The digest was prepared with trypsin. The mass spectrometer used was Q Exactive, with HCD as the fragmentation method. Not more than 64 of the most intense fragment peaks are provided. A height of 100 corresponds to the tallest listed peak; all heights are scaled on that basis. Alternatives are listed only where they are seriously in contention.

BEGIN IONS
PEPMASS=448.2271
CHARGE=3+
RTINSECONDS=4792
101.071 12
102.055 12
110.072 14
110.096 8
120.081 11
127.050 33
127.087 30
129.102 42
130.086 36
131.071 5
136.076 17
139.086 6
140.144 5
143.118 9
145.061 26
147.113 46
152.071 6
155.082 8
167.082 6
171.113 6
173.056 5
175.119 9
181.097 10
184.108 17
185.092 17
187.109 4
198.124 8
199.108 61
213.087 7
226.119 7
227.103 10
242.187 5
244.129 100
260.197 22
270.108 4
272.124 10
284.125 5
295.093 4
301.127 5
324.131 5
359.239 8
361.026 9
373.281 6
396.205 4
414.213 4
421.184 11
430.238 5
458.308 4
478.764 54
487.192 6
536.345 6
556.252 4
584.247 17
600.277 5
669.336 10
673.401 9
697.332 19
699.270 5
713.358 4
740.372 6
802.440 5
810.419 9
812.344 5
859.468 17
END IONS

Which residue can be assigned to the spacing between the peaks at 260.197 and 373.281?
With a residue mass of 113.084, leucine or isoleucine (L/I) matches the gap of 113.084.

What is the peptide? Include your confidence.
(+57.02)-DVDPGEHYILK
Est. probability: 0.85
Also possible: something else, probability 0.15

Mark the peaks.
147.113,y1
260.197,y2
373.281,y3
536.345,y4
673.401,y5
802.440,y6
859.468,y7
430.238,y7²⁺
478.764,y8²⁺
173.056,b1
272.124,b2
129.102,y1-H2O
130.086,y1-NH3
242.187,y2-H2O
145.061,a1
244.129,a2
127.087,int. PG-CO
155.082,int. PG
185.092,int. DP-CO
213.087,int. DP
270.108,int. DPG
284.125,int. PGE
301.127,int. HY
324.131,int. GEH
414.213,int. HYI
421.184,int. PGEH
487.192,int. GEHY
584.247,int. PGEHY
697.332,int. PGEHYI
102.055,Imm-E
110.072,Imm-H
136.076,Imm-Y